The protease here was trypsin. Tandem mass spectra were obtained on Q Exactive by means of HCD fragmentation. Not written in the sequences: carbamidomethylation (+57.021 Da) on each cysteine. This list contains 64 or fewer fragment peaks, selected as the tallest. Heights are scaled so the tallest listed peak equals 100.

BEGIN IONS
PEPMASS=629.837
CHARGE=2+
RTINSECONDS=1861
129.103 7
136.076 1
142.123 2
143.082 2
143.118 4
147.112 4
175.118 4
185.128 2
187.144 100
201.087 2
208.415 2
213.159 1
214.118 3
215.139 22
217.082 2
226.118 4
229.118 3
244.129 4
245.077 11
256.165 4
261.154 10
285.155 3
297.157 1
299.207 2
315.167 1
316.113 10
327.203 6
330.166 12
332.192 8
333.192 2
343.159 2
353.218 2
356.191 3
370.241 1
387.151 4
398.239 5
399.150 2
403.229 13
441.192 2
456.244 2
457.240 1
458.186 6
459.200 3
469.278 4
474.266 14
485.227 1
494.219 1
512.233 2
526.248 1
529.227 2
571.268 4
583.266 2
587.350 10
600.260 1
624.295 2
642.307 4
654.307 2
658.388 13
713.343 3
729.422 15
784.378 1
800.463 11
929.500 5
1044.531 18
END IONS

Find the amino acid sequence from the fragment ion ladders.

Precursor m/z = 629.837, charge = 2+, neutral mass = 1257.659 Da.

In the y series, reading runs from the C-terminus and begins at water plus a proton (19.018):
y1 147.112: +128.094 = K
y2 261.154: +114.042 = N
y3 332.192: +71.038 = A
y4 403.229: +71.037 = A
y5 474.266: +71.037 = A
y6 587.350: +113.084 = L/I
y7 658.388: +71.038 = A
y8 729.422: +71.034 = A
y9 800.463: +71.041 = A
y10 929.500: +129.037 = E
y11 1044.531: +115.031 = D
Between the last y ion and the whole peptide (MH+): 214.14 = a gap that fits L/I + T (order open)

Reading from the N-terminal end, the b series starts at a proton (1.007):
b2 215.139: +214.132 = a gap that fits L/I + T (order open)
b3 330.166: +115.027 = D

From these steps alone: (214.132 Da)DEAAALAAANK. Any L could be I.

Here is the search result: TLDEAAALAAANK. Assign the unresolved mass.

214.132: TL, 214.132 by calculation
Peptide mass: 1257.656 Da (calculated).

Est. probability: 0.99
Annotation: 147.11 y1, 261.15 y2, 332.19 y3, 403.23 y4, 474.27 y5, 587.35 y6, 658.39 y7, 729.42 y8, 800.46 y9, 929.50 y10, 1044.53 y11, 215.14 b2, 330.17 b3, 129.10 y1-H2O, 244.13 y2-NH3, 315.17 y3-NH3, 457.24 y5-NH3, 512.23 b5-H2O, 583.27 b6-H2O, 654.31 b7-H2O, 187.14 a2, 143.08 AA internal, 185.13 AL internal, 201.09 EA internal, 214.12 AAA internal, 217.08 DE-CO internal, 229.12 LD internal, 245.08 DE internal, 256.17 AAL internal, 316.11 DEA internal, 327.20 AAAL internal, 343.16 EAAA internal, 387.15 DEAA internal